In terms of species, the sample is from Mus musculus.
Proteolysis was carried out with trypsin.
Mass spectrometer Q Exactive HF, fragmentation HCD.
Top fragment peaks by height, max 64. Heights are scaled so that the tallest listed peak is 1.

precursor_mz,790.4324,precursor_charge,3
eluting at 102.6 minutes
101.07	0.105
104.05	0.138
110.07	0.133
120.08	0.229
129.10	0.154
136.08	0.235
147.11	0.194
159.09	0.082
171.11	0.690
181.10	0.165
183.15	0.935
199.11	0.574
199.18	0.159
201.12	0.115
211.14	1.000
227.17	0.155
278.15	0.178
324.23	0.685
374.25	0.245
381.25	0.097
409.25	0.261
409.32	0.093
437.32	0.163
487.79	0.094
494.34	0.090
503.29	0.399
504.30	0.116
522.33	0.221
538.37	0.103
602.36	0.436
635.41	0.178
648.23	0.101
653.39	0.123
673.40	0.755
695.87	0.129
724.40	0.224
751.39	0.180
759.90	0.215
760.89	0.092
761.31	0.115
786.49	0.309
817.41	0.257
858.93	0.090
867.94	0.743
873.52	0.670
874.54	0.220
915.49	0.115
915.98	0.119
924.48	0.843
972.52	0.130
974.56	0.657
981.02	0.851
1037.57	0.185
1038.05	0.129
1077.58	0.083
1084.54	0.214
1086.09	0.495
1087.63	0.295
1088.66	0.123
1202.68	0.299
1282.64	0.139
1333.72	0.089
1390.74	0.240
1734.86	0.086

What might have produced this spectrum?
PTPIILTDQGMDLTSLAVEARK [confident, 99%]

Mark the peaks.
147.11 → y1+
374.25 → y3+
503.29 → y4+
602.36 → y5+
673.40 → y6+
786.49 → y7+
873.52 → y8+
974.56 → y9+
487.79 → y9++
1202.68 → y11+
1333.72 → y12+
1390.74 → y13+
695.87 → y13++
759.90 → y14++
817.41 → y15++
1734.86 → y16+
867.94 → y16++
924.48 → y17++
981.02 → y18++
1037.57 → y19++
1086.09 → y20++
724.40 → y20+++
199.11 → b2+
409.25 → b4+
522.33 → b5+
635.41 → b6+
1282.64 → b12+
129.10 → y1-H2O+
751.39 → y14-NH3++
858.93 → y16-H2O++
915.98 → y17-NH3++
1077.58 → y20-NH3++
181.10 → b2-H2O+
278.15 → b3-H2O+
171.11 → a2+
381.25 → a4+
494.34 → a5+
183.15 → PI-CO internal
199.18 → II-CO internal
201.12 → SL internal
211.14 → PI internal
227.17 → II internal
324.23 → PII internal
653.39 → PIILTD internal
101.07 → imm. Q
104.05 → imm. M